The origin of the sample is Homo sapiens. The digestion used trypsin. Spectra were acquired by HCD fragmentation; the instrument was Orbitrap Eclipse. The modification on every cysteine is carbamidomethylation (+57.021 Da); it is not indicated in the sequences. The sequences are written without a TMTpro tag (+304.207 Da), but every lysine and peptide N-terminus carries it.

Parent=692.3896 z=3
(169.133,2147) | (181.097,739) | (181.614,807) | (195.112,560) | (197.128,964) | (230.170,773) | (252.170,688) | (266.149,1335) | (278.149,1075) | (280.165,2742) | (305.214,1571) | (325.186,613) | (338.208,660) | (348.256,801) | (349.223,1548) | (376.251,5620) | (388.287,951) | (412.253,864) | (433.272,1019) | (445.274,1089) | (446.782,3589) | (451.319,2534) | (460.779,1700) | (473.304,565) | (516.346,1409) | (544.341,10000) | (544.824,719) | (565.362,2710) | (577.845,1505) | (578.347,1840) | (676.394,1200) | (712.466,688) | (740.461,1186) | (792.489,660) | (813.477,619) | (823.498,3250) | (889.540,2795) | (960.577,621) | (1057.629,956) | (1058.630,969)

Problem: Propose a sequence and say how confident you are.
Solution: APAPVT(+79.97)PPAPVQNK
Reliability: secure, 99%

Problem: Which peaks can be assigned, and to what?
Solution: 169.133 (int PV-CO), 195.112 (int PP), 197.128 (int PV), 266.149 (int PAP), 305.214 (cleaved tag), 325.186 (int PVQ), 348.256 (a1), 376.251 (b1), 445.274 (y5²⁺), 451.319 (y1), 473.304 (b2), 516.346 (a3), 544.341 (b3), 565.362 (y2), 577.845 (y8²⁺), 578.347 (y8²⁺ 13C), 676.394 (y3-NH3), 712.466 (a5), 740.461 (b5), 792.489 (y4), 823.498 (b6-H3PO4), 889.540 (y5), 960.577 (y6), 1057.629 (y7), 1058.630 (y7 13C)

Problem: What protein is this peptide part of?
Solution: DNA excision repair protein ERCC-6 (ERCC6, Q03468), residues 298 to 311.